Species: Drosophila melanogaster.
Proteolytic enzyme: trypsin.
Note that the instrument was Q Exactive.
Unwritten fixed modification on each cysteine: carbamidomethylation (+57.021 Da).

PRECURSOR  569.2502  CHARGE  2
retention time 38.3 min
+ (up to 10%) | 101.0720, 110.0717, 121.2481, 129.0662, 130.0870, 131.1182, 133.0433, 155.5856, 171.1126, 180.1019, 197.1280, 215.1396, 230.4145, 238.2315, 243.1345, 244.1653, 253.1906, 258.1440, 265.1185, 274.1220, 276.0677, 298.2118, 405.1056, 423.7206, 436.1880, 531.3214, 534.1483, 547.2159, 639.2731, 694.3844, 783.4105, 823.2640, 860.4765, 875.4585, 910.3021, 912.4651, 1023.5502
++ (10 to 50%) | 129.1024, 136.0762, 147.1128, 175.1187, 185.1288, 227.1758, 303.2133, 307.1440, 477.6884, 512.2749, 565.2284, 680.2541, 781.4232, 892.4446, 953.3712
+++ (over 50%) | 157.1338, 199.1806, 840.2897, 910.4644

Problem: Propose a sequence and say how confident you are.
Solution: ALICDEECK
Confidence: 99%

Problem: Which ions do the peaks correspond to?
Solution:
147.1128  y1
307.1440  y2
436.1880  y3
565.2284  y4
680.2541  y5
840.2897  y6
953.3712  y7
185.1288  b2
298.2118  b3
129.1024  y1-H2O
130.0870  y1-NH3
547.2159  y4-H2O
823.2640  y6-NH3
157.1338  a2
274.1220  internal IC
276.0677  internal CD
405.1056  internal CDE
534.1483  internal CDEE
133.0433  immonium C(cam)
Another precursor seems to contribute: IIESYVEKR (2+, m/z 568.82): y1 175.1187, b2 227.1758, y2 303.2133, y4 531.3214, y5 694.3844, y6 781.4232, y7 910.4644, y8 1023.5502